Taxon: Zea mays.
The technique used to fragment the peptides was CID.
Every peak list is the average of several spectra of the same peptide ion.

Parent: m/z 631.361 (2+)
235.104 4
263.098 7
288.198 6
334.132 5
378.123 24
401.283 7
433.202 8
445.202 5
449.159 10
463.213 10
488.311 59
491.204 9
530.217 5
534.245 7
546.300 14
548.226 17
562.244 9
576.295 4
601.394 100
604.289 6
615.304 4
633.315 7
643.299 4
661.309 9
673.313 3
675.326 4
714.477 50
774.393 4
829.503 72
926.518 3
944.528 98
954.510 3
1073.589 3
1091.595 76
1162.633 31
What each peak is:
* 235.104 = int(FD-28)
* 263.098 = int(FD)
* 288.198 = y2
* 334.132 = int(AFD)
* 378.123 = int(FDD)
* 401.283 = y3
* 433.202 = b4
* 449.159 = int(AFDD)
* 488.311 = y4
* 491.204 = int(FDDI)
* 530.217 = b5-18
* 546.300 = y9^2+
* 548.226 = b5
* 601.394 = y5
* 633.315 = a6
* 643.299 = b6-18
* 661.309 = b6
* 714.477 = y6
* 774.393 = b7
* 829.503 = y7
* 926.518 = y8-18
* 944.528 = y8
* 1073.589 = y9-18
* 1091.595 = y9
* 1162.633 = y10
Leading candidate: VAFDDILSILR, very high
Modified residues: none | Stretches of unproven order: L10-R11